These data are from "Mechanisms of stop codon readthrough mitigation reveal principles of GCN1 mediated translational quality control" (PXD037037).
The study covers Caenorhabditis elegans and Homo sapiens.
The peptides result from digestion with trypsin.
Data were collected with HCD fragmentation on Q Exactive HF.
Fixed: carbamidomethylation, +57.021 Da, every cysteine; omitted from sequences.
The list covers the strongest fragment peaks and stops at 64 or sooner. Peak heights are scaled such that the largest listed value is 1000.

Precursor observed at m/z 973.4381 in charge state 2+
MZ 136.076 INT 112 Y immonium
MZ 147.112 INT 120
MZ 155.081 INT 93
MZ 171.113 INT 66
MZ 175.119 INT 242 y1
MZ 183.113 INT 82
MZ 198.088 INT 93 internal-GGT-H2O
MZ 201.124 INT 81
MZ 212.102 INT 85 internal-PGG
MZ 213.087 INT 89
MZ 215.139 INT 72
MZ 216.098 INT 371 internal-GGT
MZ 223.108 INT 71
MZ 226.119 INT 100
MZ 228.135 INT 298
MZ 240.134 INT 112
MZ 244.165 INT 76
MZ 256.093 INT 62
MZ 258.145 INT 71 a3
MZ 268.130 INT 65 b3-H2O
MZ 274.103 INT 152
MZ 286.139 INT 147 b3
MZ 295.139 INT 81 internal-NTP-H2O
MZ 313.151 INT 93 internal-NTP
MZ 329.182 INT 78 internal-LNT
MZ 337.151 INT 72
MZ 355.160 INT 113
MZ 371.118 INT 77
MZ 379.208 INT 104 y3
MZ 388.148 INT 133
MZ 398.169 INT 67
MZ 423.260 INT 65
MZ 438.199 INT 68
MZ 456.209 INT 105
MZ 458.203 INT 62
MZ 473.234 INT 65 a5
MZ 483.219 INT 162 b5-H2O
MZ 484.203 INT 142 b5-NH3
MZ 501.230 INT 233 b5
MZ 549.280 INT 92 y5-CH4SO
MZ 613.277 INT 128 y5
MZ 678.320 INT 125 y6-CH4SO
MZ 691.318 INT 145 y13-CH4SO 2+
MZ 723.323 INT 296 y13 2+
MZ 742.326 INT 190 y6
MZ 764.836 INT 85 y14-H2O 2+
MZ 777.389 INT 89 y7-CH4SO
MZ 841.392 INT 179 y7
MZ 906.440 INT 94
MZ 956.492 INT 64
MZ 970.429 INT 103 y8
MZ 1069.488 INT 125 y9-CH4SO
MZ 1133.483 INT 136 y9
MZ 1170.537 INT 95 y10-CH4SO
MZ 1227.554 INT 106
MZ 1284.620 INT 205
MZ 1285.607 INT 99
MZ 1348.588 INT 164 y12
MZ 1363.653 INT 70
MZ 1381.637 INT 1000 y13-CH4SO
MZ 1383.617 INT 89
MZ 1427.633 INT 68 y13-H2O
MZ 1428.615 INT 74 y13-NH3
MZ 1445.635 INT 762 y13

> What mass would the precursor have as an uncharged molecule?
The calculation (m/z − 1.00728) × 2 returns 1944.862 Da.

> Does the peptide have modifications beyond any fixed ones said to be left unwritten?
Yes: oxidation on M15.

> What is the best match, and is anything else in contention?
GDLNTPGGTYEVESM[Oxidation]GFR
Posterior probability: 99%
Runners-up: none in contention

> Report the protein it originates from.
Putative phospholipase B-like 3 (Y54F10AM.8, Q9BL07, Caenorhabditis elegans), residues 489 to 506.

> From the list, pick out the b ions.
b3 and b5.